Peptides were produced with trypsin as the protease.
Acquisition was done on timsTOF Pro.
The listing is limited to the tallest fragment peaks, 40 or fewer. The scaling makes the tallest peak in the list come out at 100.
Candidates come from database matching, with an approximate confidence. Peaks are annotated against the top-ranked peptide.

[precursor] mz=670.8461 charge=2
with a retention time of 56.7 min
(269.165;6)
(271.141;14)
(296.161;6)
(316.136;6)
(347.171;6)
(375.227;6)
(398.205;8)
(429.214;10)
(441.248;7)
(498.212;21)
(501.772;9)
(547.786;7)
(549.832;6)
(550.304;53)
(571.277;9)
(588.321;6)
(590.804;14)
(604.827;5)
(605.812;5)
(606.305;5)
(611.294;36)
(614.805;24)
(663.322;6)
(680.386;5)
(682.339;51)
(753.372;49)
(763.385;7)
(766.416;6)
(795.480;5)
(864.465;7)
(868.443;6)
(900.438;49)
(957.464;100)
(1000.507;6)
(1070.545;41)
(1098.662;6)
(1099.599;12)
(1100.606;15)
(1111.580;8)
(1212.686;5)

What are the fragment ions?
498.212 y3 +YC[+57.0215]R
611.294 y4 +I
682.339 y5 +A
753.372 y6 +A
900.438 y7 +F
957.464 y8 +G
1070.545 y9 +L
271.141 b3 +AAQ
441.248 b5 +LG
588.321 b6 +F
571.277 b6-NH3
347.171 int(GFAA)

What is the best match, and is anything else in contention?
AAQLGFAAIYC[+57.0215]R
P(correct): 0.99

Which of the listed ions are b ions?
b3, b5 and b6.

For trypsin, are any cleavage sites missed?
No.

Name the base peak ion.
mz=957.464; ion=y8; description=the last 8 residues (GFAAIYCR), charge 1+

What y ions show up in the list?
y3, y4, y5, y6, y7, y8 and y9.